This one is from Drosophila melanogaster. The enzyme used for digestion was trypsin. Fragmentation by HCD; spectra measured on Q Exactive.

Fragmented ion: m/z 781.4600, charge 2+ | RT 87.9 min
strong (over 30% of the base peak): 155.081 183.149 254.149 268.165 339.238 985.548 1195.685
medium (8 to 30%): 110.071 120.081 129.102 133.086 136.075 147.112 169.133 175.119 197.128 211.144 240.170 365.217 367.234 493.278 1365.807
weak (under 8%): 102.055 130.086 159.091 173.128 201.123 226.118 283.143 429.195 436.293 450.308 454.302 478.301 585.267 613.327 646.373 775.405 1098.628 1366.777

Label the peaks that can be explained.
y1+ +R at 175.12, y5+ at 646.37, y6+ +E at 775.41, y8+ +PI at 985.55, y8++ at 493.28, y9+ +I at 1098.63, y10+ +P at 1195.69, b2+ +VP at 197.13, b3+ +G at 254.15, b4+ +L at 367.23, a2+ at 169.13, a4+ at 339.24, internal PG at 155.08, internal LP-CO at 183.15, internal LP at 211.14, internal PGL at 268.17, internal PGLP at 365.22, internal PGLPI at 478.30, internal PIENM at 585.27, E immonium at 102.06

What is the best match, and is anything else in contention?
VPGLPIPIENMILR 99%

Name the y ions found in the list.
y1, y5, y6, y8, y9 and y10.

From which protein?
Pre-mRNA-processing-splicing factor 8 (Prp8, A1Z8U0), residues 788 to 801.

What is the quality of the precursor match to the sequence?
Referenced to the computed m/z of 781.4604, the error is -0.5 ppm.

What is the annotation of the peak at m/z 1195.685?
m/z 1195.685 is labelled y10+, which refers to the last 10 residues (PIPIENMILR), charge 1+.